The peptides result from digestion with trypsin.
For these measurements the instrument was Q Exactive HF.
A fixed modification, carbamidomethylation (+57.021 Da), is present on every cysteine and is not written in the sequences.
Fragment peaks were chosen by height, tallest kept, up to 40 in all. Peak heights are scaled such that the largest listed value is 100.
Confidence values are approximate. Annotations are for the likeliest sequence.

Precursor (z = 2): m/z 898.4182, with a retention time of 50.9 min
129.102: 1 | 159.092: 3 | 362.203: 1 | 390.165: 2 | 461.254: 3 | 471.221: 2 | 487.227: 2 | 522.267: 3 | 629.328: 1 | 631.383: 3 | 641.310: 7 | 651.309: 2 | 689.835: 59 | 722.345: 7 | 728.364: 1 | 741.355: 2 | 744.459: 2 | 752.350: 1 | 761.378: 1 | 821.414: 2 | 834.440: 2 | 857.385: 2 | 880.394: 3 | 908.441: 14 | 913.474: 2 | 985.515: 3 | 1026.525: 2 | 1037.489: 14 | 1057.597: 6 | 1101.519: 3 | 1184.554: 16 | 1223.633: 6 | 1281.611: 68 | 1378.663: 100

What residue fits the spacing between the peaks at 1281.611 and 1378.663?
With a residue mass of 97.053, proline (P) matches the gap of 97.052.

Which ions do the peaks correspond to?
{"1378.663": "y12", "1281.611": "y11", "689.835": "y12++", "1184.554": "y10", "1037.489": "y9", "908.441": "y8", "722.345": "y6", "641.310": "y11++", "159.092": "imm(W)", "522.267": "y4", "821.414": "y7", "651.309": "y5", "471.221": "int(PPFE)"}

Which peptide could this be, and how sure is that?
GSSWPPFESVAEFAER (0.99)

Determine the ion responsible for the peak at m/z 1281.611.
At m/z 1281.611 the ion is y11, which denotes the last 11 residues (PFESVAEFAER), charge 1+.